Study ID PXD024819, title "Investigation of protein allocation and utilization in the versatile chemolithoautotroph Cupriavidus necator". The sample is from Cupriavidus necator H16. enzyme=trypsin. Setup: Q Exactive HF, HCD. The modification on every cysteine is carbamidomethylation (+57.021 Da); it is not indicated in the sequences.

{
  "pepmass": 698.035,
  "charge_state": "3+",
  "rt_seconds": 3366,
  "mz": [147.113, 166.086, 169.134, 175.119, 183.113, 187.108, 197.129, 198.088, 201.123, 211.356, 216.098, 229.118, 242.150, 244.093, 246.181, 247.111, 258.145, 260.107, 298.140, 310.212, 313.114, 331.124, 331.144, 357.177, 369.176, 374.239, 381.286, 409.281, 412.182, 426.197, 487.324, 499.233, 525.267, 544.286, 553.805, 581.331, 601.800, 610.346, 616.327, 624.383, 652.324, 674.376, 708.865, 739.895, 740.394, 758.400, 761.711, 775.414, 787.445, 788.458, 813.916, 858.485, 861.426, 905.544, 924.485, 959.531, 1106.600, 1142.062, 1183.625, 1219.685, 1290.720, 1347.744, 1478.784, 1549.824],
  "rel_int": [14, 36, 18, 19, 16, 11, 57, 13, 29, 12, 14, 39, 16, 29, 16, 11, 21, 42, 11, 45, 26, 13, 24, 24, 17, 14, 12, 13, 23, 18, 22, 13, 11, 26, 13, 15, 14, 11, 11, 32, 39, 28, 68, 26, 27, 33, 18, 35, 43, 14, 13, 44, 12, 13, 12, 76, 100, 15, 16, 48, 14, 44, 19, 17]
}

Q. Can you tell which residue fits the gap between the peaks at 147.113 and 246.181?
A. Observed difference: 99.068. Matching residue: valine (V). Residue mass: 99.068.

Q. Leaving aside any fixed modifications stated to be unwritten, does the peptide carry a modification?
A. No.

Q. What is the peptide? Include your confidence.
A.
1. IDQSVAMGALFTAYHLQVK (firm)

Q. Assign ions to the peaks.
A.
1106.600  y9
959.531  y8
1219.685  y10
1347.744  y12
858.485  y7
787.445  y6
260.107  internal AMG
229.118  b2
775.414  y14^2+
624.383  y5
244.093  internal DQ
201.123  a2
674.376  y12^2+
740.394  y13^2+ iso1
313.114  internal DQS-H2O
739.895  y13^2+
357.177  b3
331.144  internal AMGA
487.324  y4
258.145  internal SVA
1478.784  y13
426.197  b4-H2O
1549.824  y14
242.150  internal LQ
246.181  y2
374.239  y3
1290.720  y11
216.098  internal QS
147.113  y1
198.088  internal QS-H2O
553.805  y9^2+
331.124  internal DQS
525.267  b5-H2O
187.108  internal SV
610.346  y10^2+